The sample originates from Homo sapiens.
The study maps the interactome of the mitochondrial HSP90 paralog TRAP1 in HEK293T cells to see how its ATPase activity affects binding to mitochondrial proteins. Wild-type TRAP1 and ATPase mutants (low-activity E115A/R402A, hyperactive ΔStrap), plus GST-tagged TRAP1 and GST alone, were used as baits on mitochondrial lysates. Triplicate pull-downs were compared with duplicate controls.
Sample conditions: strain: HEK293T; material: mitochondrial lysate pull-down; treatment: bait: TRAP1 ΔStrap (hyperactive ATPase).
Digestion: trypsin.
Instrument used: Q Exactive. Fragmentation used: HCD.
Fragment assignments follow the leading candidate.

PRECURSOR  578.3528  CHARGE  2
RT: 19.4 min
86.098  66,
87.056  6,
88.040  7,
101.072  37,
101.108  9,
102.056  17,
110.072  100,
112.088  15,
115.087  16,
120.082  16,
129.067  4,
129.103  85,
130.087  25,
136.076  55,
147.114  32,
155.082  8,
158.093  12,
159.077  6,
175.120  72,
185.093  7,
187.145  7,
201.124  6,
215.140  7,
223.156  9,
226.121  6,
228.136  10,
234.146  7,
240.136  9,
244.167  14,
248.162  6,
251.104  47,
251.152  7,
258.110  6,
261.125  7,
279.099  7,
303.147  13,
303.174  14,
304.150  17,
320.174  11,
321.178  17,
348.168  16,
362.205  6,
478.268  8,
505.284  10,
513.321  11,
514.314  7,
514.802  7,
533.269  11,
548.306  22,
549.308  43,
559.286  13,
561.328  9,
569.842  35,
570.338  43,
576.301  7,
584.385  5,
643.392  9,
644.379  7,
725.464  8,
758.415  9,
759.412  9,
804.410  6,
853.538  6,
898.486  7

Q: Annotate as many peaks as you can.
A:
86.098: immonium L/I
88.040: immonium D
101.072: immonium Q
101.108: a1
112.088: immonium R-NH3
158.093: y1-NH3
175.120: y1
303.174: y2
513.321: b4
514.314: y8^2+
569.842: p-NH3^2+
643.392: y5
725.464: b6
758.415: y6
853.538: b7

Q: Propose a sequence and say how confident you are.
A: KLRDVLQQR
Confidence: firm, 99%
Lower-ranked matches: nothing close

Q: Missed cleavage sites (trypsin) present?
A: Yes, 2; the enzyme did not cut after K1 and R3.

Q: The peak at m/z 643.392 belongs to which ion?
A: The peak at m/z 643.392 is y5: the last 5 residues (VLQQR), charge 1+.